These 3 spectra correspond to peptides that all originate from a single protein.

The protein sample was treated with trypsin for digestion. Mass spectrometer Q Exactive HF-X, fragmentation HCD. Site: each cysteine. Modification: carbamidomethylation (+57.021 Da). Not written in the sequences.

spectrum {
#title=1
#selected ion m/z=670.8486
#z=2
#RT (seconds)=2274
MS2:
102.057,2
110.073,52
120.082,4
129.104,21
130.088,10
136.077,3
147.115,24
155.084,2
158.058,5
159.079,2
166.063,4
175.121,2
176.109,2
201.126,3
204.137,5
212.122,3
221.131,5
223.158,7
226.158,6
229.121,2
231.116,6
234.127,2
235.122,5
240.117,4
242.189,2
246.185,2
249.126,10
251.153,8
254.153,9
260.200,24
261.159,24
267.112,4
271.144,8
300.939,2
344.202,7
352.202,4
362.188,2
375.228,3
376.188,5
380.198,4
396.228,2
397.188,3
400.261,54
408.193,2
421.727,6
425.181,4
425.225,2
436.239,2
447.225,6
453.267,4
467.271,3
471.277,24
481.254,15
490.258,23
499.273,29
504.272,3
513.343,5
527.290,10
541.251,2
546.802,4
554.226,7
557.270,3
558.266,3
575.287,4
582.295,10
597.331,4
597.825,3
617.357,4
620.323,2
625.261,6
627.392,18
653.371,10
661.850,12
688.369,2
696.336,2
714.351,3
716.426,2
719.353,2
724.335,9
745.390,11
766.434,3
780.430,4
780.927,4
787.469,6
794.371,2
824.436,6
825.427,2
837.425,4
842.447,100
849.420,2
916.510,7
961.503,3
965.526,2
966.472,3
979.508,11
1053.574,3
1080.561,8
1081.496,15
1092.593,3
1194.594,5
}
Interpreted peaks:
| m/z | ion |
|---|---|
| 147.115 | y1 +K |
| 260.200 | y2 +L |
| 375.228 | y3 +D |
| 504.272 | y4 +E |
| 617.357 | y5 +L |
| 716.426 | y6 +V |
| 787.469 | y7 +A |
| 916.510 | y8 +E |
| 1053.574 | y9 +H |
| 527.290 | y9(2+) |
| 620.323 | y11(2+) +GE |
| 159.079 | b2 +TG |
| 425.181 | b4 +EH |
| 554.226 | b5 +E |
| 625.261 | b6 +A |
| 724.335 | b7 +V |
| 837.425 | b8 +L |
| 966.472 | b9 +E |
| 1081.496 | b10 +D |
| 541.251 | b10(2+) |
| 129.104 | y1-18 |
| 130.088 | y1-17 |
| 242.189 | y2-18 |
| 397.188 | a4 |
| 696.336 | a7 |
| 102.057 | Imm-E |
| 110.073 | Imm-H |
Rank 1: TGEHEAVLEDLK (prob. 99%)
Probable co-eluting peptide: FTIHPGIQADGGK [z=2] - y2 204.137, b2 249.126, y3 261.159, y4 376.188, y5 447.225, b4 499.273, y6 575.287, y7 688.369, y8 745.390, b7 766.434, y9 842.447, b9 965.526, y10 979.508, b10 1080.561, y11 1092.593

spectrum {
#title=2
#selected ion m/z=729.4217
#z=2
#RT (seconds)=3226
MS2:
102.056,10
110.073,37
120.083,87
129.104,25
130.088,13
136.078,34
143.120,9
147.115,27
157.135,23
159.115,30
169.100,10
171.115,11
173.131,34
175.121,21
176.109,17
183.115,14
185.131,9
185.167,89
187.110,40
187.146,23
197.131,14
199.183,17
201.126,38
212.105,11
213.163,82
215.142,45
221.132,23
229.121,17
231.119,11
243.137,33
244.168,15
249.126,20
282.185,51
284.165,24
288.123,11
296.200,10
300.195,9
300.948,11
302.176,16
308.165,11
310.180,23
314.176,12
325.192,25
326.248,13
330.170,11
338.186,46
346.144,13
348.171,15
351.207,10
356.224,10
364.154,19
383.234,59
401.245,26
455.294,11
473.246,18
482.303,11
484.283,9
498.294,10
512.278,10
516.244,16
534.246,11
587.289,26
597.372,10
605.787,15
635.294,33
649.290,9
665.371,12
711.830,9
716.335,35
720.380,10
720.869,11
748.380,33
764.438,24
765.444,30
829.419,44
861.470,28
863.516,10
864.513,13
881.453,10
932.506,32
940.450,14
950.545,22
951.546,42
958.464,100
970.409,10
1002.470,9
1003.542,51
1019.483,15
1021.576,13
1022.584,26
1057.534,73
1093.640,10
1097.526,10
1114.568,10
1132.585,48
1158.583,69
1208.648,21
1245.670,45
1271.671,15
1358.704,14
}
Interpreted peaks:
| m/z | ion |
|---|---|
| 147.115 | y1 +K |
| 534.246 | y4 +EEE |
| 635.294 | y5 +T |
| 748.380 | y6 +L |
| 861.470 | y7 +L |
| 932.506 | y8 +A |
| 1003.542 | y9 +A |
| 1132.585 | y10 +E |
| 1245.670 | y11 +I |
| 213.163 | b2 +VI |
| 326.248 | b3 +I |
| 455.294 | b4 +E |
| 597.372 | b6 +AA |
| 129.104 | y1-18 |
| 130.088 | y1-17 |
| 1114.568 | y10-18 |
| 185.167 | a2 |
| 314.176 | int(IEA) |
| 356.224 | int(IIE) |
| 102.056 | Imm-E |
Rank 1: VIIEAALLTEEEK (prob. 99%)
Probable co-eluting peptide: FTDAASVVIVDYR [z=2] - y1 175.121, b2 249.126, y2 338.186, b3 364.154, y5 665.371, y6 764.438, y8 950.545, y9 1021.576

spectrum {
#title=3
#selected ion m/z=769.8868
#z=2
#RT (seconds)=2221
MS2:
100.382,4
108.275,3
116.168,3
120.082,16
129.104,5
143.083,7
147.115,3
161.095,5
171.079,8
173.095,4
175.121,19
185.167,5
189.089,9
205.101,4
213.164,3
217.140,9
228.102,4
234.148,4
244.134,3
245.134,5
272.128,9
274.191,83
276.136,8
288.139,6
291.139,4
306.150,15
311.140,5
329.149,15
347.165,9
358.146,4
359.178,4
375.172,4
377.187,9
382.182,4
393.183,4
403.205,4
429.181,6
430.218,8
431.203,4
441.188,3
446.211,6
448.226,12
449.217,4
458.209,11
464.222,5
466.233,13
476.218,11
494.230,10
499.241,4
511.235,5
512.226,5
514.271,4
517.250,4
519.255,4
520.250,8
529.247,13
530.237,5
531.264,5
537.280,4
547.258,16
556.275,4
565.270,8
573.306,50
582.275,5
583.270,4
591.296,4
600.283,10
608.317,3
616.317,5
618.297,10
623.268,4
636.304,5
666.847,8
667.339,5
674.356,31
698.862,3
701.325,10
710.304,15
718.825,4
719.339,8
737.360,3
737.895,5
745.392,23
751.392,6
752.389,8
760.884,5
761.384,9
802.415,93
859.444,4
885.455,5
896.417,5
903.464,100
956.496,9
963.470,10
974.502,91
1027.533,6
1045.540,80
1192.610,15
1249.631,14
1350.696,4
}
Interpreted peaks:
| m/z | ion |
|---|---|
| 175.121 | y1 +R |
| 274.191 | y2 +V |
| 573.306 | y5 +PSD |
| 674.356 | y6 +T |
| 745.392 | y7 +A |
| 802.415 | y8 +G |
| 903.464 | y9 +T |
| 974.502 | y10 +A |
| 1045.540 | y11 +A |
| 1192.610 | y12 +F |
| 1249.631 | y13 +G |
| 189.089 | b2 +TS |
| 347.165 | b4 +TG |
| 494.230 | b5 +F |
| 565.270 | b6 +A |
| 636.304 | b7 +A |
| 737.360 | b8 +T |
| 556.275 | y5-17 |
| 885.455 | y9-18 |
| 956.496 | y10-18 |
| 1027.533 | y11-18 |
| 514.271 | y11-18(2+) |
| 616.317 | y13-18(2+) |
| 171.079 | b2-18 |
| 272.128 | b3-18 |
| 329.149 | b4-18 |
| 476.218 | b5-18 |
| 547.258 | b6-18 |
| 618.297 | b7-18 |
| 719.339 | b8-18 |
| 161.095 | a2 |
| 466.233 | a5 |
| 760.884 | precursor-18(2+) |
| 143.083 | int(AA) |
| 173.095 | int(AT) |
| 205.101 | int(GF) |
| 244.134 | int(AAT) |
| 276.136 | int(GFA) |
| 288.139 | int(TGF-18) |
| 306.150 | int(TGF) |
| 377.187 | int(TGFA) |
| 393.183 | int(STGF) |
| 120.082 | Imm-F |
Rank 1: TSTGFAATGATPSDVR (prob. 99%)

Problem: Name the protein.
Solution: Deoxyribose-phosphate aldolase (deoC, A0AAW9K315, Carnobacterium maltaromaticum).

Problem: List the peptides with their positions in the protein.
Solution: TGEHEAVLEDLK (99-110), VIIEAALLTEEEK (124-136), TSTGFAATGATPSDVR (153-168).

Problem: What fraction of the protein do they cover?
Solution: Of 216 residues, they cover 41 (19%).